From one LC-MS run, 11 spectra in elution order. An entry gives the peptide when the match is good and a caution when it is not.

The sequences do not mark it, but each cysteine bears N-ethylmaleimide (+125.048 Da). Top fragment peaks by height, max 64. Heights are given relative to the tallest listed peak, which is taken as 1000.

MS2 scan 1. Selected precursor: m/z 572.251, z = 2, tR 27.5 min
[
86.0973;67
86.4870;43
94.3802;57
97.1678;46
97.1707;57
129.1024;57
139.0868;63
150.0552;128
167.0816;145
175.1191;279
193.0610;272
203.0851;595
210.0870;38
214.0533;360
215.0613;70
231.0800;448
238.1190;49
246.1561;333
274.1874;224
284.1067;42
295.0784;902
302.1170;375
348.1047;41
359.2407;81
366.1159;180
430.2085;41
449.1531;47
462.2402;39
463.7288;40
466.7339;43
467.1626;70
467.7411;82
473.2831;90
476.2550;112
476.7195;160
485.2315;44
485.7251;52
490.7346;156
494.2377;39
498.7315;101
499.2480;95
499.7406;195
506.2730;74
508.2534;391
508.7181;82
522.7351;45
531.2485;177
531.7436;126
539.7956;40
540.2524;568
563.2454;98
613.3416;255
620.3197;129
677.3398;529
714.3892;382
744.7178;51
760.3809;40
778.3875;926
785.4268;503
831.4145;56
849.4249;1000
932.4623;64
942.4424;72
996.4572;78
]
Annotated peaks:
175.1191 → y(1)
246.1561 → y(2)
359.2407 → y(3)
473.2831 → y(4)
620.3197 → y(5)
677.3398 → y(6)
778.3875 → y(7)
849.4249 → y(8)
295.0784 → b(2)
366.1159 → b(3)
467.1626 → b(4)
613.3416 → y(6)-CH4SO
714.3892 → y(7)-CH4SO
760.3809 → y(7)-H2O
785.4268 → y(8)-CH4SO
831.4145 → y(8)-H2O
348.1047 → b(3)-H2O
449.1531 → b(4)-H2O
540.2524 → precursor-CH4SO++
563.2454 → precursor-H2O++
86.0973 → Imm-L/I
Candidates:
#1 MM[Dioxidation]ATGM[Oxidation]NIAR (leaning, 65%)
#2 M[Dioxidation]MATGM[Oxidation]NIAR (doubtful, 25%)

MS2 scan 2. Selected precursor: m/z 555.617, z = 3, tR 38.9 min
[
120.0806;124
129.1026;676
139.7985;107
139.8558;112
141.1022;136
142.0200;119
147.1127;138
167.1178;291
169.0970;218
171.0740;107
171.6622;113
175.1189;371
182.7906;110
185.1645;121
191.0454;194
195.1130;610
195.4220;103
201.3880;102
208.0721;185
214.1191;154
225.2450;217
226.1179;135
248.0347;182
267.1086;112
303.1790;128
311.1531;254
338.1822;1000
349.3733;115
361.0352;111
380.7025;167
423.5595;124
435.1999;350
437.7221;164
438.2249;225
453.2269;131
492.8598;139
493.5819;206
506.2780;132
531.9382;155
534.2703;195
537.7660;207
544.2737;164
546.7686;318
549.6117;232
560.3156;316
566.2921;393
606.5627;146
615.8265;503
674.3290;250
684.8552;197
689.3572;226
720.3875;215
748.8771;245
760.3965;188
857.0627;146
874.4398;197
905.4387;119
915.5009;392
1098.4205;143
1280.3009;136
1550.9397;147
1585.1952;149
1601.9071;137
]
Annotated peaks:
175.1189 → y(1)
303.1790 → y(2)
560.3156 → y(4)
689.3572 → y(5)
760.3965 → y(6)
380.7025 → y(6)++
874.4398 → y(7)
437.7221 → y(7)++
566.2921 → y(10)++
615.8265 → y(11)++
748.8771 → y(13)++
169.0970 → b(2)
435.1999 → b(4)
534.2703 → b(5)
311.1531 → b(6)++
905.4387 → b(9)
453.2269 → b(9)++
674.3290 → b(7)-H2O
141.1022 → a(2)
549.6117 → precursor-H2O+++
Candidates:
#1 [Delta:H(2)C(2)]-AAEHVSAVNAEEKQR (fairly confident, 85%)

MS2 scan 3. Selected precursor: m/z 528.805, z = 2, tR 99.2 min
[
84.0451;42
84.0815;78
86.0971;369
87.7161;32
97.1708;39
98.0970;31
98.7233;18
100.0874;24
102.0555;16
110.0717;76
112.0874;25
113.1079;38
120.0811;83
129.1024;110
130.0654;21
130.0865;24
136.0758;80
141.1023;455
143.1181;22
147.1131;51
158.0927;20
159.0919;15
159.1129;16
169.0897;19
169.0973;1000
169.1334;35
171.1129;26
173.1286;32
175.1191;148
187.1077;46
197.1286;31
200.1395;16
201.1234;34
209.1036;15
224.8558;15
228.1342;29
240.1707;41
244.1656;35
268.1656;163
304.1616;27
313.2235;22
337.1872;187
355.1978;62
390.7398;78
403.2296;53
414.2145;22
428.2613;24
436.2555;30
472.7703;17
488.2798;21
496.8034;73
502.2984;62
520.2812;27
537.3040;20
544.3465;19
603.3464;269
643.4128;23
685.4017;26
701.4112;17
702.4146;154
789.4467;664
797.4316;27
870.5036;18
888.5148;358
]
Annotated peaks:
175.1191 → y(1)
304.1616 → y(2)
403.2296 → y(3)
502.2984 → y(4)
603.3464 → y(5)
702.4146 → y(6)
789.4467 → y(7)
888.5148 → y(8)
169.0973 → b(2)
268.1656 → b(3)
355.1978 → b(4)
158.0927 → y(1)-NH3
870.5036 → y(8)-H2O
337.1872 → b(4)-H2O
436.2555 → b(5)-H2O
537.3040 → b(6)-H2O
141.1023 → a(2)
240.1707 → a(3)
143.1181 → int AV-CO
159.1129 → int VS-CO
171.1129 → int AV
173.1286 → int VT-CO
187.1077 → int VS
201.1234 → int VT
84.0451 → Imm-E-H2O
102.0555 → Imm-E
112.0874 → Imm-R-NH3
Candidates:
#1 [Delta:H(2)C(2)]-AAVSVTVVER (leaning, 80%)

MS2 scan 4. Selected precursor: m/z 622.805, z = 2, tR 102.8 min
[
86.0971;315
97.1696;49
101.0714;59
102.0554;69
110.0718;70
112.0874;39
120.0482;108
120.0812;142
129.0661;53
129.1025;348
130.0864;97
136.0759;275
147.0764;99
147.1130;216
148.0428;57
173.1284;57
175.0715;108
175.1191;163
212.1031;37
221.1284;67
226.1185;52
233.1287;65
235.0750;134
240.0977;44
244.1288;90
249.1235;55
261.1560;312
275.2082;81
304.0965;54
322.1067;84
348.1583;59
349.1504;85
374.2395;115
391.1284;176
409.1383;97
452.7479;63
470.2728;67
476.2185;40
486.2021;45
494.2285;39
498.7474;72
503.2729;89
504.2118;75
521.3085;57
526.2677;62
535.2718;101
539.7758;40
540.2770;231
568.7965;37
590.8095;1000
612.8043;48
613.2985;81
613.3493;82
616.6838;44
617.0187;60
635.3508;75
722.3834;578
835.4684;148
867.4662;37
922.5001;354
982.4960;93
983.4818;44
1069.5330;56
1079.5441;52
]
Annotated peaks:
147.1130 → y(1)
261.1560 → y(2)
374.2395 → y(3)
521.3085 → y(4)
635.3508 → y(5)
722.3834 → y(6)
835.4684 → y(7)
922.5001 → y(8)
1069.5330 → y(9)
535.2718 → y(9)++
175.0715 → b(2)
322.1067 → b(3)
409.1383 → b(4)
129.1025 → y(1)-H2O
130.0864 → y(1)-NH3
244.1288 → y(2)-NH3
452.7479 → y(8)-H2O++
503.2729 → y(9)-CH4SO++
526.2677 → y(9)-H2O++
304.0965 → b(3)-H2O
391.1284 → b(4)-H2O
504.2118 → b(5)-H2O
147.0764 → a(2)
613.2985 → precursor-H2O++
235.0750 → int SM[Oxidation]
348.1583 → int M[Oxidation]SI
349.1504 → int SNF
86.0971 → Imm-L/I
120.0812 → Imm-F
Candidates:
#1 SSM[Oxidation]SISNFINK selected as M+1 (confident, 99%)

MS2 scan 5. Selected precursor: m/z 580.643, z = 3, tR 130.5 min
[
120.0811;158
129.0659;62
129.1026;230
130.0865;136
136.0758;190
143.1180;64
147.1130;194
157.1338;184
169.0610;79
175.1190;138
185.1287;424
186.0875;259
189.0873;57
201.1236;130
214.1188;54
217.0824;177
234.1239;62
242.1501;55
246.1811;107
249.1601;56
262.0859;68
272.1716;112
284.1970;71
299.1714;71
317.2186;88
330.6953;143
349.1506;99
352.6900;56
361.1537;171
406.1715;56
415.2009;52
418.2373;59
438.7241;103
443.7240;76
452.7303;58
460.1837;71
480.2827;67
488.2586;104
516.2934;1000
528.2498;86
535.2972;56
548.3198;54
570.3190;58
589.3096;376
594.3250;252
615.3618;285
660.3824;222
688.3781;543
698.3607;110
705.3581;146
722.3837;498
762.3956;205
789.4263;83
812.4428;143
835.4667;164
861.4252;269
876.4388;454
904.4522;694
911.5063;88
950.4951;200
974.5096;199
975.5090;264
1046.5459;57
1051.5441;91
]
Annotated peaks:
147.1130 → y(1)
246.1811 → y(2)
317.2186 → y(3)
480.2827 → y(4)
594.3250 → y(5)
722.3837 → y(6)
835.4667 → y(7)
418.2373 → y(7)++
950.4951 → y(8)
1051.5441 → y(9)
589.3096 → b(5)
688.3781 → b(6)
789.4263 → b(7)
904.4522 → b(8)
452.7303 → b(8)++
129.1026 → y(1)-H2O
130.0865 → y(1)-NH3
705.3581 → y(6)-NH3
120.0811 → b(2)-NH3++
443.7240 → b(8)-H2O++
660.3824 → a(6)
349.1506 → int NYA
406.1715 → int QNY
136.0758 → Imm-Y
Candidates:
#1 VREFGVTDIQNYAVK selected as M+1 (confident, 99%)

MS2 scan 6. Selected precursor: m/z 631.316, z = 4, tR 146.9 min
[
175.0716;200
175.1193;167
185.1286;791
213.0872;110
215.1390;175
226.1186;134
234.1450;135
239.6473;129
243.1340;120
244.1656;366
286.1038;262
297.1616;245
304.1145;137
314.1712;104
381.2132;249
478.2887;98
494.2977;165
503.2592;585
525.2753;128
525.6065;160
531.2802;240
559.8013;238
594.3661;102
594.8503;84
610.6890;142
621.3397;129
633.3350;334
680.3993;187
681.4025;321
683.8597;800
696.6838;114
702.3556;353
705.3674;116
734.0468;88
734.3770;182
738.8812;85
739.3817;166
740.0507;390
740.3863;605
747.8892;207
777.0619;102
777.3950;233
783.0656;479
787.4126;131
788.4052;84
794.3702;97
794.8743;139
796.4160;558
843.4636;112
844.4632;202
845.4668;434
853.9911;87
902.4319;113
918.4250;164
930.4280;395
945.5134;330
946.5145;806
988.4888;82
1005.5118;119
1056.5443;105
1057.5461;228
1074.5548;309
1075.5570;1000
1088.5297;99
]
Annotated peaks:
175.1193 → y(1)
478.2887 → y(3)
239.6473 → y(3)++
297.1616 → y(4)++
1005.5118 → y(8)
503.2592 → y(8)++
559.8013 → y(9)++
633.3350 → y(10)++
683.8597 → y(11)++
747.8892 → y(12)++
796.4160 → y(13)++
531.2802 → y(13)+++
702.3556 → y(17)+++
740.0507 → y(18)+++
783.0656 → y(19)+++
175.0716 → b(2)
304.1145 → b(3)
930.4280 → b(8)
988.4888 → y(8)-NH3
738.8812 → y(12)-H2O++
739.3817 → y(12)-NH3++
787.4126 → y(13)-H2O++
286.1038 → b(3)-H2O
902.4319 → a(8)
215.1390 → int EL-CO
226.1186 → int PQ
243.1340 → int EL
740.3863 → y(18)+++ 13C
Candidates:
#1 SSELNRNEPQTFLPSIDDRFR selected as M+1 (confident, 99%)

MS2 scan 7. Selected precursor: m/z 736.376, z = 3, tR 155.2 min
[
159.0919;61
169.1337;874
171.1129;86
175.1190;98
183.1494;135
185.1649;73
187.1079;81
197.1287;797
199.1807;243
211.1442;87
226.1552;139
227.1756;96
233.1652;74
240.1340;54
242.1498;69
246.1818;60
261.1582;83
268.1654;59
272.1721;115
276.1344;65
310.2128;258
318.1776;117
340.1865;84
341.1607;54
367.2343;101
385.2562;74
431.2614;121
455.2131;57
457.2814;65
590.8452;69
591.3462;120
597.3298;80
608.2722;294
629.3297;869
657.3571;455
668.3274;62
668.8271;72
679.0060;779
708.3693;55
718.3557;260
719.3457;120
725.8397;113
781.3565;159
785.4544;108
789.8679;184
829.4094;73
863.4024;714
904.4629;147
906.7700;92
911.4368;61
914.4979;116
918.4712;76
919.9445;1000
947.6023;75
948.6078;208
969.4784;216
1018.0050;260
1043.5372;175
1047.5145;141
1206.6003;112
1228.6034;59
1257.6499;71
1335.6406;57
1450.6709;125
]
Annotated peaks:
261.1582 → y(2)
318.1776 → y(3)
431.2614 → y(4)
657.3571 → y(6)
785.4544 → y(7)
914.4979 → y(8)
1043.5372 → y(9)
1206.6003 → y(10)
1335.6406 → y(11)
668.3274 → y(11)++
1450.6709 → y(12)
725.8397 → y(12)++
789.8679 → y(13)++
863.4024 → y(14)++
919.9445 → y(15)++
969.4784 → y(16)++
1018.0050 → y(17)++
679.0060 → y(17)+++
171.1129 → b(2)
268.1654 → b(3)
367.2343 → b(4)
781.3565 → y(13)-NH3++
911.4368 → y(15)-NH3++
310.2128 → int IPV
340.1865 → int PEI
457.2814 → int PVIF
668.8271 → y(11)++ 13C
Candidates:
#1 GIPVIFQDEYEEKPEIGNK selected as M+2 (confident, 99%)

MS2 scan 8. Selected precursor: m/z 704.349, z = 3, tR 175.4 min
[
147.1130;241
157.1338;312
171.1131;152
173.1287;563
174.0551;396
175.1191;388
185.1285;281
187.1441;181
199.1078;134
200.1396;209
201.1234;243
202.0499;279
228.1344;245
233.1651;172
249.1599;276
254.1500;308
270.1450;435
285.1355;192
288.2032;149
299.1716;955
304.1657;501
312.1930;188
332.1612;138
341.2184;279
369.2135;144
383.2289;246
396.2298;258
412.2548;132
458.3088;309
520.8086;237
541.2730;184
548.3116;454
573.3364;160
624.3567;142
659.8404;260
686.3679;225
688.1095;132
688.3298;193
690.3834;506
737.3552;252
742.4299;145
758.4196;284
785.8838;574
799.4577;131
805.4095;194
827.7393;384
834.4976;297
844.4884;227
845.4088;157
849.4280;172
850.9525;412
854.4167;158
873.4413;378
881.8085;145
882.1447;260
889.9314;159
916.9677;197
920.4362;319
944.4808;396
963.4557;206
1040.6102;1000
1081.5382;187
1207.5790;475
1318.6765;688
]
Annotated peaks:
147.1130 → y(1)
690.3834 → y(6)
805.4095 → y(7)
920.4362 → y(8)
201.1234 → b(2)
686.3679 → b(6)
799.4577 → b(7)
200.1396 → y(2)-H2O
312.1930 → b(3)-NH3
173.1287 → a(2)
Candidates:
#1 TVKEDLLGGNYDDPLDFAK selected as M+1 (fairly confident, 85%)

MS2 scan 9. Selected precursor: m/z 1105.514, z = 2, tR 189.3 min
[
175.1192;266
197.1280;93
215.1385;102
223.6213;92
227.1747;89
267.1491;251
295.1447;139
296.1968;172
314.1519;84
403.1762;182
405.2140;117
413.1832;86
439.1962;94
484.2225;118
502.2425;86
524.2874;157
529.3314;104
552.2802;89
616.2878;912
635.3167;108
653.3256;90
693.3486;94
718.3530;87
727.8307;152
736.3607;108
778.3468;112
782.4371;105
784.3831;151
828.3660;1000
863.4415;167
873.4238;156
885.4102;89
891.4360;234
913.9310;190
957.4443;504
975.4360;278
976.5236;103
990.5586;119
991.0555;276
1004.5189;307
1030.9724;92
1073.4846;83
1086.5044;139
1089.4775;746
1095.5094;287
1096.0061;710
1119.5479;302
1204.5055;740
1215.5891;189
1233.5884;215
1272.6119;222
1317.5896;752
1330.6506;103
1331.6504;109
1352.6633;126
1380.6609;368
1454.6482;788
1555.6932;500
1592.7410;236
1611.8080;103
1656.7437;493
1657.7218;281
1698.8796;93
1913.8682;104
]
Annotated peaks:
175.1192 → y(1)
403.1762 → y(2)
502.2425 → y(3)
616.2878 → y(4)
828.3660 → y(6)
975.4360 → y(7)
1089.4775 → y(8)
1204.5055 → y(9)
1317.5896 → y(10)
1454.6482 → y(11)
727.8307 → y(11)++
1555.6932 → y(12)
778.3468 → y(12)++
1656.7437 → y(13)
885.4102 → y(14)++
913.9310 → y(15)++
1913.8682 → y(16)
957.4443 → y(16)++
1030.9724 → y(17)++
295.1447 → b(2)
439.1962 → b(4)
552.2802 → b(5)
653.3256 → b(6)
891.4360 → b(8)
1004.5189 → b(9)
1119.5479 → b(10)
1233.5884 → b(11)
1380.6609 → b(12)
1592.7410 → b(14)
635.3167 → b(6)-H2O
736.3607 → b(7)-H2O
873.4238 → b(8)-H2O
1215.5891 → b(11)-H2O
267.1491 → a(2)
524.2874 → a(5)
863.4415 → a(8)
976.5236 → a(9)
1352.6633 → a(12)
1095.5094 → precursor-H2O++
1096.0061 → precursor-NH3++
197.1280 → int LT-H2O
215.1385 → int LT
405.2140 → int FSGL
Candidates:
#1 FFSGLTTHLDNFPDNVCR selected as M+2 (confident, 99%)

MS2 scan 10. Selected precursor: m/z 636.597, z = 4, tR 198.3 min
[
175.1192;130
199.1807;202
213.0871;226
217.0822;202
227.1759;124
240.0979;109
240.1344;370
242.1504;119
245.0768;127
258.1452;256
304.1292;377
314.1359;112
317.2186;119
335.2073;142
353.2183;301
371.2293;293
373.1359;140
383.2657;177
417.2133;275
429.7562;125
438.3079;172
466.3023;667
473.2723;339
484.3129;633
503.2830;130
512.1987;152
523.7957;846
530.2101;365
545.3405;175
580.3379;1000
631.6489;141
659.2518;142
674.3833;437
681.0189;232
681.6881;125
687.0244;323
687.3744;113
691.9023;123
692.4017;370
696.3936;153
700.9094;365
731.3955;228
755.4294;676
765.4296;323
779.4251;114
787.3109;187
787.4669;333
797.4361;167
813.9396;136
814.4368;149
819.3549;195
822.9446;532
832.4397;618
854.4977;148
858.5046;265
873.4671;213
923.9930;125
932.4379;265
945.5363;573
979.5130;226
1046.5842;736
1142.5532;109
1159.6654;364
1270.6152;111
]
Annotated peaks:
175.1192 → y(1)
545.3405 → y(4)
674.3833 → y(5)
787.4669 → y(6)
858.5046 → y(7)
429.7562 → y(7)++
945.5363 → y(8)
473.2723 → y(8)++
1046.5842 → y(9)
523.7957 → y(9)++
1159.6654 → y(10)
580.3379 → y(10)++
700.9094 → y(12)++
765.4296 → y(13)++
822.9446 → y(14)++
873.4671 → y(15)++
923.9930 → y(16)++
687.0244 → y(18)+++
258.1452 → b(2)
371.2293 → b(3)
484.3129 → b(4)
696.3936 → b(6)
797.4361 → b(7)
1142.5532 → b(10)
1270.6152 → b(11)
691.9023 → y(12)-H2O++
692.4017 → y(12)-NH3++
813.9396 → y(14)-H2O++
814.4368 → y(14)-NH3++
240.1344 → b(2)-H2O
353.2183 → b(3)-H2O
466.3023 → b(4)-H2O
779.4251 → b(7)-H2O
199.1807 → int LL-CO
213.0871 → int PD
217.0822 → int DT
227.1759 → int LL
242.1504 → int QL
245.0768 → int DE
314.1359 → int PDT
373.1359 → int DEQ
530.2101 → int PDTTD
659.2518 → int PDTTDE
Candidates:
#1 EKLLPDTTDEQLLTSALEEKLR selected as M+1 (confident, 99%)

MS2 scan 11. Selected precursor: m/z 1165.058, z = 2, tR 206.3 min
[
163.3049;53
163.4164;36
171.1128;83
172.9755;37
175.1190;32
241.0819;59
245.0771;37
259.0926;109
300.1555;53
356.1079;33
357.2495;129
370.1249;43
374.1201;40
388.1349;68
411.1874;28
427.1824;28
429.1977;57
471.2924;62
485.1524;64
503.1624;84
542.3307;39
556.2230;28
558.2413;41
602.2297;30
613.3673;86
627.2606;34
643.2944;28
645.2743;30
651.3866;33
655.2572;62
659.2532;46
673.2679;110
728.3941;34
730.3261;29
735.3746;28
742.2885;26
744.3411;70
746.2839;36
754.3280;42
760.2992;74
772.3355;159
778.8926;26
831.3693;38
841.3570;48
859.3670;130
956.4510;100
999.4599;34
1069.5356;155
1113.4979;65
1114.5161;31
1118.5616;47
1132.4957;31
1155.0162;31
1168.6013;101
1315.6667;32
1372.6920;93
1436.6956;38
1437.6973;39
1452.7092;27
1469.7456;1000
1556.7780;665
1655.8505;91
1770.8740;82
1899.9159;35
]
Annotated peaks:
357.2495 → y(3)
471.2924 → y(4)
542.3307 → y(5)
613.3673 → y(6)
728.3941 → y(7)
956.4510 → y(8)
1069.5356 → y(9)
1168.6013 → y(10)
1315.6667 → y(11)
1372.6920 → y(12)
1469.7456 → y(13)
735.3746 → y(13)++
1556.7780 → y(14)
778.8926 → y(14)++
1655.8505 → y(15)
1770.8740 → y(16)
1899.9159 → y(17)
171.1128 → b(2)
300.1555 → b(3)
429.1977 → b(4)
558.2413 → b(5)
673.2679 → b(6)
772.3355 → b(7)
859.3670 → b(8)
1452.7092 → y(13)-NH3
411.1874 → b(4)-H2O
655.2572 → b(6)-H2O
754.3280 → b(7)-H2O
841.3570 → b(8)-H2O
645.2743 → a(6)
744.3411 → a(7)
831.3693 → a(8)
241.0819 → int EE-H2O
245.0771 → int ED
259.0926 → int EE
356.1079 → int EED-H2O
370.1249 → int EEE-H2O
374.1201 → int EED
388.1349 → int EEE
503.1624 → int EEED
Candidates:
#1 GIEEEDVSPGFVLCDAANPIK selected as M+1 (confident, 99%)

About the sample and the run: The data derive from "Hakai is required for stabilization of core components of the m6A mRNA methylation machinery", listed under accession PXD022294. Taxon: Drosophila melanogaster. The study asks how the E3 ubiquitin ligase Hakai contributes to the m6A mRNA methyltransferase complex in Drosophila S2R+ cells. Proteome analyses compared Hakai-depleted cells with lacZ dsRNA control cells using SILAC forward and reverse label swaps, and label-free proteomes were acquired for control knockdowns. The sample: strain: S2R+; material: cells; genotype: control knockdown (lacZ dsRNA). The digest was prepared with trypsin. Instrument: Q Exactive Plus (fragmentation by HCD).